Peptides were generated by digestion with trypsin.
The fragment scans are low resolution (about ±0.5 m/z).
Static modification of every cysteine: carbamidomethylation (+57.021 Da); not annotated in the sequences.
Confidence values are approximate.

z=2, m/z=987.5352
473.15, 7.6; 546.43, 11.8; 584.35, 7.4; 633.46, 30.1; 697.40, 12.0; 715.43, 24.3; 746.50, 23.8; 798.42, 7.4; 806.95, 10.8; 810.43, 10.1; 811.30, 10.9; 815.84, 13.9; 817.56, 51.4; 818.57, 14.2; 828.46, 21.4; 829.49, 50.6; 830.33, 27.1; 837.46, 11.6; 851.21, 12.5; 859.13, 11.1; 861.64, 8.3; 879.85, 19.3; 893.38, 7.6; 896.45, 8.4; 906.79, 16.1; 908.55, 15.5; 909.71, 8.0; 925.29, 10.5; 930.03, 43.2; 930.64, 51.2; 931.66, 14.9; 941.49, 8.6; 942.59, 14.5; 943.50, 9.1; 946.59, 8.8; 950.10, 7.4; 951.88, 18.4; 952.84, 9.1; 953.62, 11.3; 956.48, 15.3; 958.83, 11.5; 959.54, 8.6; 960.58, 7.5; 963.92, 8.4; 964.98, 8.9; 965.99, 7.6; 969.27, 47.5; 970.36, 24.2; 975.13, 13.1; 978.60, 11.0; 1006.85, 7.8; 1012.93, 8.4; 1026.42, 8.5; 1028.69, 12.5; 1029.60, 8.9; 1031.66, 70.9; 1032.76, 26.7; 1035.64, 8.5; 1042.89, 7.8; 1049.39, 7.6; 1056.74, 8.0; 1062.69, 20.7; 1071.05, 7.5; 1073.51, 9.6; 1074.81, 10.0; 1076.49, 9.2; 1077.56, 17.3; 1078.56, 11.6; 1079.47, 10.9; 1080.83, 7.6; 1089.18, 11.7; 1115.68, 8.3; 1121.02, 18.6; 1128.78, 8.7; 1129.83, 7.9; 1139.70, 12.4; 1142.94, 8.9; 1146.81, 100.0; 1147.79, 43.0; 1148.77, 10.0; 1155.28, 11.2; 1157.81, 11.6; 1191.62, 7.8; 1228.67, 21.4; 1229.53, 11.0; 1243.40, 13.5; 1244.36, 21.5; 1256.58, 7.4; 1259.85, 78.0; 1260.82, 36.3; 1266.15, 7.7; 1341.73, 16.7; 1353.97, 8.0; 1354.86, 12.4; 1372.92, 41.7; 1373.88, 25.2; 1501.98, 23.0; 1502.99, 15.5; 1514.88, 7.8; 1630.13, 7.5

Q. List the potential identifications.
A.
* DTGAQELLDTLALSSAIKK (near certain, 99%)

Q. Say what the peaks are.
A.
- 546.43: y5
- 633.46: y6
- 746.50: y7
- 817.56: y8
- 930.64: y9
- 1031.66: y10
- 1146.81: y11
- 1259.85: y12
- 1372.92: y13
- 1501.98: y14
- 1630.13: y15
- 851.21: y16(2+)
- 930.03: y18(2+)
- 473.15: b5
- 715.43: b7
- 828.46: b8
- 1228.67: b12
- 1341.73: b13
- 1354.86: y13-18
- 584.35: b6-18
- 697.40: b7-18
- 810.43: b8-18
- 1139.70: b11-18
- 978.60: p-18(2+)
- 818.57: y8 13C
- 931.66: y9 13C
- 1032.76: y10 13C
- 1147.79: y11 13C
- 1229.53: b12 13C
- 1260.82: y12 13C
- 1373.88: y13 13C
- 1502.99: y14 13C